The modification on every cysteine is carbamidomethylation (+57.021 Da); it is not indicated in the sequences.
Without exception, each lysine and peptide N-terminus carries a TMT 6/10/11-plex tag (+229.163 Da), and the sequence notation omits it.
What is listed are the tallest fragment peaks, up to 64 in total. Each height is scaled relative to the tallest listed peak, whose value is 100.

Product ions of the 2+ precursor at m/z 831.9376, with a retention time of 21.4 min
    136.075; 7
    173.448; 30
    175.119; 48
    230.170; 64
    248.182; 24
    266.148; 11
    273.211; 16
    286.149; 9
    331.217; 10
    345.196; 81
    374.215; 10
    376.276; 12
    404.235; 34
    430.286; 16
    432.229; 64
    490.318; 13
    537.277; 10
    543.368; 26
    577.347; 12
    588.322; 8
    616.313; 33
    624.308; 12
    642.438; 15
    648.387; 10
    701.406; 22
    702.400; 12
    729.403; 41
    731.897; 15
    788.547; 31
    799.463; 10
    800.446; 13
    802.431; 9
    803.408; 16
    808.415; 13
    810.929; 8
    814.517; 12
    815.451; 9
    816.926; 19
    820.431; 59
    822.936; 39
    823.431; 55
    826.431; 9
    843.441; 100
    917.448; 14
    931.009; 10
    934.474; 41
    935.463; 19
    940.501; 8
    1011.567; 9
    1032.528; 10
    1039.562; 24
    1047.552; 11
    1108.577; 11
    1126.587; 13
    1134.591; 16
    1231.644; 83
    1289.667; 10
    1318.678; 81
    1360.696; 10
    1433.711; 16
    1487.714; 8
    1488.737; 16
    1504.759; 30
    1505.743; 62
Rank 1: DSPSINPVSYAQR
ID confidence: 99%
Theoretical neutral mass: 1661.8576 Da; Error: +1.8 ppm; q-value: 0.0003; Neutral mass: 1661.861 Da
Ion assignments: {"175.119": "y1", "374.215": "y3", "537.277": "y4", "624.308": "y5", "820.431": "y7", "934.474": "y8", "1047.552": "y9", "1134.591": "y10", "1231.644": "y11", "1318.678": "y12", "345.196": "b1", "432.229": "b2", "616.313": "b4", "729.403": "b5", "843.441": "b6", "940.501": "b7", "1039.562": "b8", "1126.587": "b9", "1289.667": "b10", "1360.696": "b11", "1488.737": "b12", "286.149": "y2-17", "803.408": "y7-17", "917.448": "y8-17", "1108.577": "b9-18", "404.235": "a2", "588.322": "a4", "701.406": "a5", "815.451": "a6", "1011.567": "a8", "822.936": "parent-18^2", "823.431": "parent-17^2", "136.075": "imm. Y", "230.170": "whole tag"}

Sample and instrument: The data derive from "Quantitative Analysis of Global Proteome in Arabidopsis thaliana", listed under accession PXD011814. The origin of the sample is Arabidopsis thaliana. Protein digestion was performed with trypsin. Instrument: Q Exactive, HCD.